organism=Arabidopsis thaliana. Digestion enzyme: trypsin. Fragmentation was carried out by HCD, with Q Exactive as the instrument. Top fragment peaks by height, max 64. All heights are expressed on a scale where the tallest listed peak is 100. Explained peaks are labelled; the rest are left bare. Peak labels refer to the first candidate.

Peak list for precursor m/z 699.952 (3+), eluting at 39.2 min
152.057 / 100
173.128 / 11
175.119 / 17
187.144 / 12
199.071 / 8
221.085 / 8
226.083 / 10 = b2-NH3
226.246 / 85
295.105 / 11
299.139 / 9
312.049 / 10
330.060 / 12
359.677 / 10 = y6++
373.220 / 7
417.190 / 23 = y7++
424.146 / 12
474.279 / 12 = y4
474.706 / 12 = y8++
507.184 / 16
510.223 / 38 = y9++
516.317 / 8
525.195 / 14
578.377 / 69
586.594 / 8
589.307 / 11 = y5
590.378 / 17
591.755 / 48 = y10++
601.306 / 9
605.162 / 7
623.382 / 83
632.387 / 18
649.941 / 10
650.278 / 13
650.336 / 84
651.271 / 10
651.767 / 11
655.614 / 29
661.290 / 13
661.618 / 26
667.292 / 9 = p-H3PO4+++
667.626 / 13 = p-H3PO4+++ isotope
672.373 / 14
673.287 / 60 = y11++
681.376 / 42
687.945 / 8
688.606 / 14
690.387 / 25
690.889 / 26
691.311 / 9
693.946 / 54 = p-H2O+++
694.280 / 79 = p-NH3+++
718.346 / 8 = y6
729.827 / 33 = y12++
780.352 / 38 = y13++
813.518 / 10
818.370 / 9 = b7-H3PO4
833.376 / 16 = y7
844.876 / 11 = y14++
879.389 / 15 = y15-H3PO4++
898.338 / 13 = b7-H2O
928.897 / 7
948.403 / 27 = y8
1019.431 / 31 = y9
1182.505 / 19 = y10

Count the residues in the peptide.
It has 17 residues.

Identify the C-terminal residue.
K = lysine.

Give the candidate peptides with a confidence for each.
{"QNS[Phospho]ETLYYADDEDGNRK": 0.99}

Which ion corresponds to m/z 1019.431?
The annotation at m/z 1019.431 is y9, which stands for the last 9 residues (ADDEDGNRK), charge 1+.